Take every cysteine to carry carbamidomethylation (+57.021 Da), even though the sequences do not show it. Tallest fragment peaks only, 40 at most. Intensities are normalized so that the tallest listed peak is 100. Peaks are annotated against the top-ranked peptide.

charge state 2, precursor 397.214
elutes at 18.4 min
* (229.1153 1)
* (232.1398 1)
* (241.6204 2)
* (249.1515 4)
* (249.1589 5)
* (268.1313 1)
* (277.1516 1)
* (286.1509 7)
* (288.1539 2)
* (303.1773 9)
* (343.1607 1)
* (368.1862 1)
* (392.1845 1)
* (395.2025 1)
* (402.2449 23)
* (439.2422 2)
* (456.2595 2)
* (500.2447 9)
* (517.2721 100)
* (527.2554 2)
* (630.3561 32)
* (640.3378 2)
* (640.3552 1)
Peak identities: 517.2721 = y5, 630.3561 = y6, 402.2449 = y4, 500.2447 = y5-17, 303.1773 = y3, 286.1509 = y3-17, 249.1589 = a2, 343.1607 = int(DVAG), 277.1516 = b2, 232.1398 = y2, 392.1845 = b3
Putative peptide: YIDVAGR
Chance of being right: 99%
Modifications: none; Intensity explained: 90%; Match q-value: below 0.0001; Source protein: Glutamate--cysteine ligase (CCNA_03527, A0A0H3CDJ0); Position in protein: 271-277; Protein's organism: Caulobacter vibrioides; Stretches of unproven order: G6-R7

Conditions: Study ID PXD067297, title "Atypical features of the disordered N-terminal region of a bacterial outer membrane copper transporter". Biological source: Caulobacter vibrioides NA1000. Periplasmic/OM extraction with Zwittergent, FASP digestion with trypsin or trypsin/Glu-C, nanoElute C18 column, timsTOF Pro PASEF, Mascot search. Enzyme: trypsin. Recorded on timsTOF Pro.